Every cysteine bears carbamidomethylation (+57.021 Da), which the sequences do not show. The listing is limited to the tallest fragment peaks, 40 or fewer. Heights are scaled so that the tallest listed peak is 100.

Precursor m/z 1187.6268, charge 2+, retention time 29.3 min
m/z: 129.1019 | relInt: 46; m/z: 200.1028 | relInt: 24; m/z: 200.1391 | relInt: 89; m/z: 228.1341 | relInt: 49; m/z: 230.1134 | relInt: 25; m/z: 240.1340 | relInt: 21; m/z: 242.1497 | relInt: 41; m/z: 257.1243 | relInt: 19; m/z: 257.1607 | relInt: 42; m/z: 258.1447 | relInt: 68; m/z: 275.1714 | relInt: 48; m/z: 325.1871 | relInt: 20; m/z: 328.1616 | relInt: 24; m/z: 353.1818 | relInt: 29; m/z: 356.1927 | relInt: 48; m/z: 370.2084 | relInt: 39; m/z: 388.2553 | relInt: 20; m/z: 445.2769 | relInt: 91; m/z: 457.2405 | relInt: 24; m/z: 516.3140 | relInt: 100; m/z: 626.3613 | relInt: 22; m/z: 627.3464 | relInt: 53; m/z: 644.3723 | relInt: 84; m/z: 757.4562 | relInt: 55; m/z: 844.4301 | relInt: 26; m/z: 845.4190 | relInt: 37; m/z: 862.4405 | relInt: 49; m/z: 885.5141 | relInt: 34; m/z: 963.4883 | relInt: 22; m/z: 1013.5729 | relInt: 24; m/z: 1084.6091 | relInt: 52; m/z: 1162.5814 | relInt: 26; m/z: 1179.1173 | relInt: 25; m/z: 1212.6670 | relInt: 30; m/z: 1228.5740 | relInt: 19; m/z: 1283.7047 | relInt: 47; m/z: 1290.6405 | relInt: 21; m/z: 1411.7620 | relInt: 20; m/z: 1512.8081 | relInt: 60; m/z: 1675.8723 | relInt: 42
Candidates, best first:
1. NIQTNKYTQAQAQQIQAGIQK (99%)
Formula: C101H168N32O34; Theoretical neutral mass: 2373.2401 Da; Mass error: -0.4 ppm; Matched intensity: 93%; Order taken from the database: N1-I2, N5-K6, Q20-K21
Peak annotations:
m/z: 129.1019 | relInt: 46 | label: y1-H2O; m/z: 200.1028 | relInt: 24 | label: int QA; m/z: 200.1391 | relInt: 89 | label: a2; m/z: 228.1341 | relInt: 49 | label: b2; m/z: 230.1134 | relInt: 25 | label: int QT; m/z: 240.1340 | relInt: 21 | label: unknown; m/z: 242.1497 | relInt: 41 | label: int IQ; m/z: 257.1243 | relInt: 19 | label: int QQ; m/z: 257.1607 | relInt: 42 | label: y2-H2O; m/z: 258.1447 | relInt: 68 | label: y2-NH3; m/z: 275.1714 | relInt: 48 | label: y2; m/z: 325.1871 | relInt: 20 | label: unknown; m/z: 328.1616 | relInt: 24 | label: int QAQ; m/z: 353.1818 | relInt: 29 | label: unknown; m/z: 356.1927 | relInt: 48 | label: b3; m/z: 370.2084 | relInt: 39 | label: int QQI; m/z: 388.2553 | relInt: 20 | label: y3; m/z: 445.2769 | relInt: 91 | label: y4; m/z: 457.2405 | relInt: 24 | label: b4; m/z: 516.3140 | relInt: 100 | label: y5; m/z: 626.3613 | relInt: 22 | label: unknown; m/z: 627.3464 | relInt: 53 | label: y6-NH3; m/z: 644.3723 | relInt: 84 | label: y6; m/z: 757.4562 | relInt: 55 | label: y7; m/z: 844.4301 | relInt: 26 | label: b7-H2O; m/z: 845.4190 | relInt: 37 | label: b7-NH3; m/z: 862.4405 | relInt: 49 | label: b7; m/z: 885.5141 | relInt: 34 | label: y8; m/z: 963.4883 | relInt: 22 | label: b8; m/z: 1013.5729 | relInt: 24 | label: y9; m/z: 1084.6091 | relInt: 52 | label: y10; m/z: 1162.5814 | relInt: 26 | label: b10; m/z: 1179.1173 | relInt: 25 | label: prec-NH3²⁺; m/z: 1212.6670 | relInt: 30 | label: y11; m/z: 1228.5740 | relInt: 19 | label: unknown; m/z: 1283.7047 | relInt: 47 | label: y12; m/z: 1290.6405 | relInt: 21 | label: b11; m/z: 1411.7620 | relInt: 20 | label: y13; m/z: 1512.8081 | relInt: 60 | label: y14; m/z: 1675.8723 | relInt: 42 | label: y15

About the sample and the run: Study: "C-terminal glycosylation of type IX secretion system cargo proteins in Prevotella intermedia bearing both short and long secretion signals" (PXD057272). Source organism: Prevotella intermedia ATCC 25611 = DSM 20706. Conditions of this sample: strain: ATCC 25611; medium: brain-heart infusion and tryptic soy broth with hemin, vitamin K and cysteine; time: 24 h growth. The peptides result from digestion with trypsin. The measurements were made on Orbitrap Fusion Lumos.